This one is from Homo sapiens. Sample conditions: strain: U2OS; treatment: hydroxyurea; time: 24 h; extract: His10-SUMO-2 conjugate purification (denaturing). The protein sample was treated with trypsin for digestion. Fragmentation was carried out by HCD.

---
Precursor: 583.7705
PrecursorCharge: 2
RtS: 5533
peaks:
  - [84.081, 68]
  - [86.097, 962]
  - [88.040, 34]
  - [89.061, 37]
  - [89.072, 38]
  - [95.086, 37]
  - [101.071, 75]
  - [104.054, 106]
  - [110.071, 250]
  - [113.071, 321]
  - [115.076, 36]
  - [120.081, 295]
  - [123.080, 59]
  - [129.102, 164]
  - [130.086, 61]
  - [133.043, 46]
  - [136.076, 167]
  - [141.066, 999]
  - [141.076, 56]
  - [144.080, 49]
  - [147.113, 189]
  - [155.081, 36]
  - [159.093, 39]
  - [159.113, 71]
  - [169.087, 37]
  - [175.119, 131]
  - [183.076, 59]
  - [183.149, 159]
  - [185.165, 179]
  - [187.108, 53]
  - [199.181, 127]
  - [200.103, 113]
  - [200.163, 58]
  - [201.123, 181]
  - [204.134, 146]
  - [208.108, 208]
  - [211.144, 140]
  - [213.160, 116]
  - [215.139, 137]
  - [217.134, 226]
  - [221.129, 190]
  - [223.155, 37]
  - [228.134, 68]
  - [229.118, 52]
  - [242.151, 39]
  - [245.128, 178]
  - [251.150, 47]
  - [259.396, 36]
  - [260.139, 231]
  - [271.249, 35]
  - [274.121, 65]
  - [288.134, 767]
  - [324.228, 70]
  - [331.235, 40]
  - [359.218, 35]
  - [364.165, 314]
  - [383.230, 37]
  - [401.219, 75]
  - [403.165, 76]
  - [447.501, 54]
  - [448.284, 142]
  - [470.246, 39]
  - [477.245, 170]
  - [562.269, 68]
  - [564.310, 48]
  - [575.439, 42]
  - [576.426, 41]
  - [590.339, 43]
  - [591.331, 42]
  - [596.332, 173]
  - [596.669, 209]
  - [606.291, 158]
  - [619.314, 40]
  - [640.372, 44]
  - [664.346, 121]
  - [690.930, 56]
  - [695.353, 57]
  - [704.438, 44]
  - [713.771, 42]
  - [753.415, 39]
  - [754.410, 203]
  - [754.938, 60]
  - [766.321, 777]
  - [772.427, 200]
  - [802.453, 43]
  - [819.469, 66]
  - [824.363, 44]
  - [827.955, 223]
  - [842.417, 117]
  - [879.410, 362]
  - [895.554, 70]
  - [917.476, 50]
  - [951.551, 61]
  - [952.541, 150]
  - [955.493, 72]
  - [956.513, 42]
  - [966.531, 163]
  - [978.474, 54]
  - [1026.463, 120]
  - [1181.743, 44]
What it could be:
- (carb)-PFIC(cam)EIC(cam)GK (prob. 0.99)
Elemental formula: C50H79N13O15S2
Calculated monoisotopic mass: 1165.5260 Da
Explained intensity: 48%
Bonds covered: 8 of 8
Protein match: Zinc finger protein 652 (ZNF652, Q9Y2D9)
Measured neutral mass: 1165.526 Da
Order not shown by the fragments: none
Matched peaks: 147.113 -> y1, 204.134 -> y2, 364.165 -> y3, 477.245 -> y4, 606.291 -> y5, 766.321 -> y6, 879.410 -> y7, 141.066 -> b1, 288.134 -> b2, 401.219 -> b3, 129.102 -> y1-H2O, 130.086 -> y1-NH3, 187.108 -> y2-NH3, 113.071 -> a1, 260.139 -> a2, 274.121 -> internal-IC(cam), 403.165 -> internal-IC(cam)E, 84.081 -> K-NH3 immonium, 86.097 -> L/I immonium, 120.081 -> F immonium, 133.043 -> C(cam) immonium